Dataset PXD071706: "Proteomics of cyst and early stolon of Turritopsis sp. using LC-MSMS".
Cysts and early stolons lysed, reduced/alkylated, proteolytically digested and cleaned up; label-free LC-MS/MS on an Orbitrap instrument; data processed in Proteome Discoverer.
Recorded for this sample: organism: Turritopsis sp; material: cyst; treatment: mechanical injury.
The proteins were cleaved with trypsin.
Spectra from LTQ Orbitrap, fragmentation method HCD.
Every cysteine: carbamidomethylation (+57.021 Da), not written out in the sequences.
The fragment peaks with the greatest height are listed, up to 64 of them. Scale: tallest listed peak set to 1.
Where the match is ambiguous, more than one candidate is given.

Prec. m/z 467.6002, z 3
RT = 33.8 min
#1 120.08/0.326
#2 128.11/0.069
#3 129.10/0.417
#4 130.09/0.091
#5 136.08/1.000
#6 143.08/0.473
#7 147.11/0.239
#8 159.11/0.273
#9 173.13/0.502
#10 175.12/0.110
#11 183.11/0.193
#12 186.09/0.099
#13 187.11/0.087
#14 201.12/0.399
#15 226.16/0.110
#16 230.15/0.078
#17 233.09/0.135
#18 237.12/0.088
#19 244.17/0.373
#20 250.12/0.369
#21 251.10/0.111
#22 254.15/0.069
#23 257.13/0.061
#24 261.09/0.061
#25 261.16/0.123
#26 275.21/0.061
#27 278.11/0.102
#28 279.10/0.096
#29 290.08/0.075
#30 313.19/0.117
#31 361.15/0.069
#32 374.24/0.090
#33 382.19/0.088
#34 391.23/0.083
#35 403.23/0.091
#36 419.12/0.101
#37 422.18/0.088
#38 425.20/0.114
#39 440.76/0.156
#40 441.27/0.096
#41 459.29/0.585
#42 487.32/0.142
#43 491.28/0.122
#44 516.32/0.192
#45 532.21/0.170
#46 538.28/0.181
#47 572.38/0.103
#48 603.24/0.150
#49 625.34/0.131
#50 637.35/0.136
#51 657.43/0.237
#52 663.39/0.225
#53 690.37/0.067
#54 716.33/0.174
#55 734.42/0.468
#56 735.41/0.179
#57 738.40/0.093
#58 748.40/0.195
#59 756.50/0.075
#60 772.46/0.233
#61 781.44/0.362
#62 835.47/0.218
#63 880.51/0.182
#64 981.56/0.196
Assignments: 129.10 (y1-H2O), 130.09 (y1-NH3), 147.11 (y1), 230.15 (y4++), 275.21 (y2), 459.29 (y4), 532.21 (b4), 572.38 (y5), 716.33 (b6), 756.50 (y7)
Match: ICEEIAIIPSKK (fairly high)
Modifications: only the fixed ones | Chemical formula: C62H109N15O19S | Theoretical neutral mass: 1399.7745 Da | Precursor mass error: +3.1 ppm | Matched intensity: 16% | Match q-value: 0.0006 | Residues the ladder does not order: I1-E4, P9-S10